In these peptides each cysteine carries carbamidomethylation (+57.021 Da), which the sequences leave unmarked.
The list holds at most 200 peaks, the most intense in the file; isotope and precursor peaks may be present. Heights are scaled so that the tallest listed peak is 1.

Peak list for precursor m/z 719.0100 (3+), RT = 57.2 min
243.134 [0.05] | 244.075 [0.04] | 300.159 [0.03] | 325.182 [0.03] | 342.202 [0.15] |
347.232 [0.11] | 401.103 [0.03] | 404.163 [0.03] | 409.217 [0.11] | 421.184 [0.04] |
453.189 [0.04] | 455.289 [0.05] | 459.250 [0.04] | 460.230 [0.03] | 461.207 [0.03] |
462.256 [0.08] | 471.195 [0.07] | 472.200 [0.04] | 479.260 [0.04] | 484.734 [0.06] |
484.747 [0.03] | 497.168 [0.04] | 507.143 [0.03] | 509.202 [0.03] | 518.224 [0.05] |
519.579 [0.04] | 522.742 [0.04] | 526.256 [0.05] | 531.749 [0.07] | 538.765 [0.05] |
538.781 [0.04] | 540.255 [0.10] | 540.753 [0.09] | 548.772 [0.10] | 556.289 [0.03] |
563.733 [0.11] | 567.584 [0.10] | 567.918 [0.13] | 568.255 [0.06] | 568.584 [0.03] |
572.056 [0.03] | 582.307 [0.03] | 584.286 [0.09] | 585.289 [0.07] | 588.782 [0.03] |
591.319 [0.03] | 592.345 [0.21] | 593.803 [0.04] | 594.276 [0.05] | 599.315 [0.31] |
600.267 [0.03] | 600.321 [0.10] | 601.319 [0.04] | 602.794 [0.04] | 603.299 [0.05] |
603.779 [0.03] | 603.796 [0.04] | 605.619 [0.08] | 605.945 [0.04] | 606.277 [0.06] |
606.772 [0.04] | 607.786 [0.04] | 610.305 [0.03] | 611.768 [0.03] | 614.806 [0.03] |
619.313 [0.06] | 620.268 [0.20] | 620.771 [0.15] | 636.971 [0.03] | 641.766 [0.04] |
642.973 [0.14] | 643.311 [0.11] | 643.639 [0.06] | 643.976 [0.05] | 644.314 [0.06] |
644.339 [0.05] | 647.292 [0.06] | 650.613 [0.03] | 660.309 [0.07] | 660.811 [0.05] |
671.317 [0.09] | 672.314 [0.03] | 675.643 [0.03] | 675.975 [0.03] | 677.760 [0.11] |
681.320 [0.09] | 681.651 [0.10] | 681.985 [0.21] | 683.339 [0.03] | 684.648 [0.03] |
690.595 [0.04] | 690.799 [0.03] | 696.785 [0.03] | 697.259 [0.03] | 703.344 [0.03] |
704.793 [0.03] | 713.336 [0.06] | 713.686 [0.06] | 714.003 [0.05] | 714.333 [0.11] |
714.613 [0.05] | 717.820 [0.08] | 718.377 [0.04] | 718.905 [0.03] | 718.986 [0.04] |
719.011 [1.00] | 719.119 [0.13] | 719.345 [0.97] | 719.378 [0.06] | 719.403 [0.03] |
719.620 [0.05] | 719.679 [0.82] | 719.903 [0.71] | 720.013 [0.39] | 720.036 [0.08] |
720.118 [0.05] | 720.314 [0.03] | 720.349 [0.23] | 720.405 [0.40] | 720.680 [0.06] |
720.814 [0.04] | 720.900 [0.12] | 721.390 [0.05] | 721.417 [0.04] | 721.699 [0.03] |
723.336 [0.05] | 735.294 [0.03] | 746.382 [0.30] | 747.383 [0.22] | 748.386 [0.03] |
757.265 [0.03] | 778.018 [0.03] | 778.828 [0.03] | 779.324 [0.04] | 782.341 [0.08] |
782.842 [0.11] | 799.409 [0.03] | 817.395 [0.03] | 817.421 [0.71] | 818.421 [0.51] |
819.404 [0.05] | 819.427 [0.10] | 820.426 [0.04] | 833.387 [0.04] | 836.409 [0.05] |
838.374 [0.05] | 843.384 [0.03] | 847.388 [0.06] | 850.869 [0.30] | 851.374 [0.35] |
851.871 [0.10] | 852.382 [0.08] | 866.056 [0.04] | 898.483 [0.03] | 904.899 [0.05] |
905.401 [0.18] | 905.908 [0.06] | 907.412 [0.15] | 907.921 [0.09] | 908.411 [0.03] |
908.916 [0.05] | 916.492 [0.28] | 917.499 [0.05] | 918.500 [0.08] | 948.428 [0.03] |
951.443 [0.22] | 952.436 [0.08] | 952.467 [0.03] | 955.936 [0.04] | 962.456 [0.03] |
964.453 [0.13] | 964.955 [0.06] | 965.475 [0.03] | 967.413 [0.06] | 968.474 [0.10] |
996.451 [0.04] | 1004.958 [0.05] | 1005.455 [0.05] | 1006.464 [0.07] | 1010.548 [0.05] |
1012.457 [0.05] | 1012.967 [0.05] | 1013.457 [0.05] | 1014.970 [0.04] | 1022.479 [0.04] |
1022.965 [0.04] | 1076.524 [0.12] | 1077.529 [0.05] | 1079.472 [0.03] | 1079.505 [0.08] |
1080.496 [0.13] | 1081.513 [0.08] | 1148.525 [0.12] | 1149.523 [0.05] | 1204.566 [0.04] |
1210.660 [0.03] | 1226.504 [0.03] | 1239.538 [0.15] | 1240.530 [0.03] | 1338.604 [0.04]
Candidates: unassigned

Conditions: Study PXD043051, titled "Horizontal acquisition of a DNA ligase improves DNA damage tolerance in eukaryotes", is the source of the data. Derived from Adineta vaga. Sample details: material: whole animal soluble protein extract. The digest was prepared with trypsin. Spectra from timsTOF Pro.